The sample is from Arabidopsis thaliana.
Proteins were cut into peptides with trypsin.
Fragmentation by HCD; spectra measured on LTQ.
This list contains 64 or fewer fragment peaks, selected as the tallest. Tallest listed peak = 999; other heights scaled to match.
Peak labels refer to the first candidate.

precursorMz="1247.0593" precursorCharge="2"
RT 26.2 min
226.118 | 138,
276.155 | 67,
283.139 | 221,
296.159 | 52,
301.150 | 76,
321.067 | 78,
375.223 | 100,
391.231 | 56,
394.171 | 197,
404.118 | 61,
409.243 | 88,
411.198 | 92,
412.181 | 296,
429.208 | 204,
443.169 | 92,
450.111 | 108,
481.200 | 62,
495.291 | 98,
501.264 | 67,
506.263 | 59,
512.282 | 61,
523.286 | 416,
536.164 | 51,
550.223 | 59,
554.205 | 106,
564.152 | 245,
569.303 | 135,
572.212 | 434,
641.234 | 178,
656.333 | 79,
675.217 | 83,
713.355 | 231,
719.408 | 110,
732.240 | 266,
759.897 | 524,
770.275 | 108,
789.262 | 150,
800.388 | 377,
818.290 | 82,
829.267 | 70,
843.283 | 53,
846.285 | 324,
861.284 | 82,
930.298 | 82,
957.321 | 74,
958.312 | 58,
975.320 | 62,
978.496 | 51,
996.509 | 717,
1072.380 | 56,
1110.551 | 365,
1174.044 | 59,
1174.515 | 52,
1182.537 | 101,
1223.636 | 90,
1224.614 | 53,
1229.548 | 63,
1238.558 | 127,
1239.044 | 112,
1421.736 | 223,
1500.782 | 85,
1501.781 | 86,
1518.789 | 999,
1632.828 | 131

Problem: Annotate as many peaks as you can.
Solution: [(276.155, "y2 +EK"), (375.223, "y3 +V"), (512.282, "y4 +H"), (569.303, "y5 +G"), (656.333, "y6 +S"), (713.355, "y7 +G"), (800.388, "y8 +S"), (996.509, "y10 +PV"), (1110.551, "y11 +N"), (1223.636, "y12 +L"), (1421.736, "y14 +PT"), (1518.789, "y15 +P"), (759.897, "y15++"), (1632.828, "y16 +N"), (1182.537, "y22++"), (412.181, "b4"), (572.212, "b5 +C(cam)"), (732.240, "b6 +C(cam)"), (861.284, "b7 +E"), (975.320, "b8 +N"), (1072.380, "b9 +P"), (978.496, "y10-H2O"), (1500.782, "y15-H2O"), (394.171, "b4-H2O"), (554.205, "b5-H2O"), (957.321, "b8-H2O"), (226.118, "internal-PQ"), (283.139, "internal-GPQ"), (296.159, "internal-PPT"), (321.067, "internal-C(cam)C(cam)"), (409.243, "internal-PPTL"), (443.169, "internal-GPQC(cam)"), (450.111, "internal-C(cam)C(cam)E"), (523.286, "internal-PPTLN"), (564.152, "internal-C(cam)C(cam)EN"), (675.217, "internal-PQC(cam)C(cam)E"), (789.262, "internal-PQC(cam)C(cam)EN"), (1501.781, "y15-H2O iso1")]

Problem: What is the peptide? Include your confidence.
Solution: (ac)-SGPQC(cam)C(cam)ENPPTLNPVSGSGHVEK (0.99)

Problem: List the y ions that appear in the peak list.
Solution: y2, y3, y4, y5, y6, y7, y8, y10, y11, y12, y14, y15, y16 and y22.